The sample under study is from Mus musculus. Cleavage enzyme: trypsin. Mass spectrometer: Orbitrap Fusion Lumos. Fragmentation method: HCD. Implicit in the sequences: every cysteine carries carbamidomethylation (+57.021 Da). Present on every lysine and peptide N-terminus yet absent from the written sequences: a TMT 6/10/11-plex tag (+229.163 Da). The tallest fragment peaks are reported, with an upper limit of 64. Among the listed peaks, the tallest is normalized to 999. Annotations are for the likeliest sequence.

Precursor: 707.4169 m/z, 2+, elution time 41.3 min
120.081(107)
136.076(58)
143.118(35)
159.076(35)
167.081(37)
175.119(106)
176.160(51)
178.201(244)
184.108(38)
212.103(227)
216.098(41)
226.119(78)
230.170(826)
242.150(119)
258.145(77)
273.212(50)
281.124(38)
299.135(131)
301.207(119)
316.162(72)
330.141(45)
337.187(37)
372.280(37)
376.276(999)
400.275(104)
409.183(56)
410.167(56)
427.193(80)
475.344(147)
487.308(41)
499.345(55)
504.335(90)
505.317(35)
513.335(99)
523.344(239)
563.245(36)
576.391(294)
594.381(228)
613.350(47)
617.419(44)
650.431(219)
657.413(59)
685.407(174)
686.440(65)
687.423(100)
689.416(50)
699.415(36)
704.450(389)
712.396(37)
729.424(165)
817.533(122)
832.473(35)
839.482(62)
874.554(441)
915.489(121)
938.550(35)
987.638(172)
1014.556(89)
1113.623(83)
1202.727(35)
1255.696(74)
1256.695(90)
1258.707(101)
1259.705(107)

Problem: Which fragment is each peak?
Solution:
cleaved tag: 230.170
b5+: 685.407
y7+: 729.424
y9+: 915.489
b1+: 301.207
y1+: 175.119
b2+: 400.275
y10+: 1014.556
y11+: 1113.623
b7+: 839.482
a5+: 657.413
b3+: 499.345
a1+: 273.212
a2+: 372.280
y7-NH3+: 712.396
b8+: 938.550

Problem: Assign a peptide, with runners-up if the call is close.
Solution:
1. AVVGEPGVTVTR | very high, 99%

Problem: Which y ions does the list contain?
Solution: y1, y7, y9, y10 and y11.